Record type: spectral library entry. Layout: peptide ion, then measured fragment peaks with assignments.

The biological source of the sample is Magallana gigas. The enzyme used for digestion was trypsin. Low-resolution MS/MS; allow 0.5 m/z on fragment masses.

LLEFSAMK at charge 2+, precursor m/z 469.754
BEGIN PEAKS
199.2,22 (a2)
200.2,2
221.1,6
227.2,22 (b2)
228.2,2
249.1,3
278.2,1
284.3,2
331.3,1
342.4,1
349.4,1
356.1,5 (b3)
356.9,3
361.3,2
368.4,2
413.4,4
418.4,3
423.7,1
432.3,1
434.3,2
436.4,2
437.5,1
440.0,2
445.7,3
446.4,2
450.3,2
451.3,3
452.3,3
453.3,2
454.4,1
455.5,1
457.3,2
460.2,12
460.9,12 (parent-H2O^2)
462.9,2
503.2,2 (b4)
504.2,2
515.6,7
517.3,3
523.8,3
525.0,2
531.0,2
533.5,2
557.5,2
560.4,2
576.4,2
581.6,1
583.3,13 (y5)
584.4,4 (y5 isotope)
588.3,1
590.9,8
591.8,1
594.0,8
594.9,1
597.3,3
603.5,1
629.5,1
640.6,3
647.6,1
658.9,1
661.2,2
689.4,13
690.4,5
691.4,1
694.4,1
709.4,2
710.4,4
711.5,2
712.4,100 (y6)
713.3,21 (y6 isotope)
722.4,2
792.4,2
825.4,5 (y7)
826.4,2 (y7 isotope)
END PEAKS
Confidence in the match: firm